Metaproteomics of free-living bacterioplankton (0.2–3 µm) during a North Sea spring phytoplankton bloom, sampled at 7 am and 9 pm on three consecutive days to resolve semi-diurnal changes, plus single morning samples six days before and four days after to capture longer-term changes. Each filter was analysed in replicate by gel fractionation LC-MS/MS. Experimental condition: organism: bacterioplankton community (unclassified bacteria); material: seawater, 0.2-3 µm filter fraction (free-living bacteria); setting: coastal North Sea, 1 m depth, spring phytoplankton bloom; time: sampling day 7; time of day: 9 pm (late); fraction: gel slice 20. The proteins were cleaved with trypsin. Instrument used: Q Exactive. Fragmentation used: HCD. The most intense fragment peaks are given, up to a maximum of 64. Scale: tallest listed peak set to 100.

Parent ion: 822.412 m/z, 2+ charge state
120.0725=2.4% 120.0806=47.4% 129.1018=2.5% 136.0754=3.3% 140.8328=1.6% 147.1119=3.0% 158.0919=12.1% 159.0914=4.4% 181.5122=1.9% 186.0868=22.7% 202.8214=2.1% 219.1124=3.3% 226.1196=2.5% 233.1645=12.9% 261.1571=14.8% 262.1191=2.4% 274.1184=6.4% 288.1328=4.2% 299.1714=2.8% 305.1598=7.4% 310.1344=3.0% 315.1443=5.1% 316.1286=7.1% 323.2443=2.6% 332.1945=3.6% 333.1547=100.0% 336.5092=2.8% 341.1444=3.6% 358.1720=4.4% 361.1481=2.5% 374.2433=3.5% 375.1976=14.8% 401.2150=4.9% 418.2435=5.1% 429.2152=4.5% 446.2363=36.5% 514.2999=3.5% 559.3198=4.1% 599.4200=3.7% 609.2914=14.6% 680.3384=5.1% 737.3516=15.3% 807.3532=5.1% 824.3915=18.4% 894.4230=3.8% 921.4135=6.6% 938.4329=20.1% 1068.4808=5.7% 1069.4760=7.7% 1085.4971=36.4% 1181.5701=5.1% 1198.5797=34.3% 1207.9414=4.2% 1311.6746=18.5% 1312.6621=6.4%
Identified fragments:
147.1119 y1
261.1571 y2
375.1976 y3
609.2914 y5
680.3384 y6
737.3516 y7
824.3915 y8
938.4329 y9
1085.4971 y10
1311.6746 y12
186.0868 b2
333.1547 b3
446.2363 b4
559.3198 b5
1198.5797 b11
129.1018 y1-H2O
358.1720 y3-NH3
807.3532 y8-NH3
921.4135 y9-NH3
1068.4808 y10-NH3
315.1443 b3-H2O
316.1286 b3-NH3
429.2152 b4-NH3
1181.5701 b11-NH3
158.0919 a2
305.1598 a3
418.2435 a4
219.1124 internal AF
262.1191 internal FN
332.1945 internal AFI
374.2433 internal FIL
120.0806 Imm-F
136.0754 Imm-Y
Matches:
#1 NAFILFNSGAYANNK: secure
Modifications: none
Elemental formula: C75H110N20O22
Calculated mass: 1642.8104 Da
Cleavages seen: 13 of 14